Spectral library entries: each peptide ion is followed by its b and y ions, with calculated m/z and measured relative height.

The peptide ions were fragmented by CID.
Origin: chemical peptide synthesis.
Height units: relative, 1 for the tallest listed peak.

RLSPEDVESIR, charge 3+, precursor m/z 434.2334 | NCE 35
1144.584	0.01 "y10"
1013.490	0.01 "b9"
926.458	0.01 "b8"
847.416	0.01 "y7"
797.415	0.09 "b7"
718.373	0.09 "y6"
698.347	0.48 "b6"
603.346	0.07 "y5"
583.320	0.19 "b5"
572.796	0.01 "y10^2+"
563.791	0.03 "b10^2+"
516.254	0.01 "y9^2+"
507.249	0.10 "b9^2+"
504.278	0.98 "y4"
472.738	0.03 "y8^2+"
463.733	0.48 "b8^2+"
454.277	0.01 "b4"
399.211	1.00 "b7^2+"
375.235	0.37 "y3"
359.690	0.16 "y6^2+"
357.224	0.15 "b3"
349.677	0.16 "b6^2+"
302.177	0.19 "y5^2+"
292.164	0.11 "b5^2+"
288.203	0.06 "y2"
270.192	0.04 "b2"
252.642	0.08 "y4^2+"
227.642	0.03 "b4^2+"
188.121	0.01 "y3^2+"
179.116	0.01 "b3^2+"
175.119	0.09 "y1"

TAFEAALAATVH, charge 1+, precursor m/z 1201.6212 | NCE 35
1100.573	0.01 "y11"
1046.552	0.08 "b11"
1029.536	0.18 "y10"
947.483	0.29 "b10"
882.468	0.04 "y9"
846.436	0.71 "b9"
775.398	1.00 "b8"
753.425	0.11 "y8"
704.361	0.58 "b7"
682.388	0.08 "y7"
611.351	0.12 "y6"
591.277	0.21 "b6"
520.240	0.05 "b5"
498.267	0.15 "y5"
449.203	0.01 "b4"
427.230	0.11 "y4"
356.193	0.02 "y3"

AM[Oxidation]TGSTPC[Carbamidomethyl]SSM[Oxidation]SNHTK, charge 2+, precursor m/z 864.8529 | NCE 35
1582.593	0.02 "b15"
1510.626	0.05 "y14"
1481.545	0.04 "b14"
1409.578	0.04 "y13"
1352.557	0.03 "y12"
1344.486	0.01 "b13"
1265.525	0.21 "y11"
1164.477	1.00 "y10"
1143.411	0.06 "b11"
1067.424	0.02 "y9"
909.344	0.02 "b9"
907.394	0.09 "y8"
829.334	0.05 "y15^2+"
820.362	0.07 "y7"
791.800	0.10 "b15^2+"
755.817	0.21 "y14^2+"
733.330	0.04 "y6"
705.293	0.10 "y13^2+"
633.266	0.03 "y11^2+"
586.294	0.03 "y5"
582.742	0.08 "y10^2+"
565.229	0.01 "b6"
534.216	0.01 "y9^2+"
499.262	0.02 "y4"
385.219	0.02 "y3"
377.149	0.01 "b4"

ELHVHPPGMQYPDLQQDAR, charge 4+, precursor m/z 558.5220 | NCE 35
1289.609	0.01 "b11"
1126.546	0.01 "b10"
1105.527	0.01 "y9"
1051.516	0.01 "y18^2+"
998.488	0.01 "b9"
993.462	0.01 "b17^2+"
942.464	0.04 "y8"
926.444	0.01 "y16^2+"
871.920	0.13 "b15^2+"
867.447	0.01 "b8"
845.411	0.03 "y7"
810.426	0.01 "b7"
808.380	0.37 "y14^2+"
807.890	0.37 "b14^2+"
751.348	1.00 "b13^2+"
730.384	0.08 "y6"
713.373	0.01 "b6"
711.328	0.01 "y12^2+"
701.346	0.01 "y18^3+"
693.835	0.01 "b12^2+"
686.323	0.04 "b18^3+"
663.651	0.03 "y17^3+"
662.644	0.08 "b17^3+"
645.308	0.50 "b11^2+"
624.302	0.15 "b16^3+"
617.300	0.27 "y5"
617.297	0.27 "y10^2+"
616.320	0.03 "b5"
584.942	0.01 "y15^3+"
581.615	0.32 "b15^3+"
563.777	0.13 "b10^2+"
538.929	0.42 "b14^3+"
501.235	0.20 "b13^3+"
499.747	0.03 "b9^2+"
489.242	0.63 "y4"
479.261	0.02 "b4"
471.736	0.20 "y8^2+"
462.892	0.12 "b12^3+"
434.227	0.01 "b8^2+"
430.541	0.11 "b11^3+"
423.209	0.01 "y7^2+"
380.193	0.01 "b3"
376.187	0.01 "b10^3+"
365.696	0.11 "y6^2+"
361.183	0.17 "y3"
357.190	0.05 "b6^2+"
333.501	0.01 "b9^3+"
309.154	0.09 "y5^2+"
308.664	0.01 "b5^2+"
270.813	0.01 "b7^3+"
246.156	0.10 "y2"
245.124	0.05 "y4^2+"
243.134	0.01 "b2"
240.134	0.01 "b4^2+"
238.462	0.01 "b6^3+"
190.600	0.01 "b3^2+"
181.095	0.01 "y3^2+"
175.119	0.02 "y1"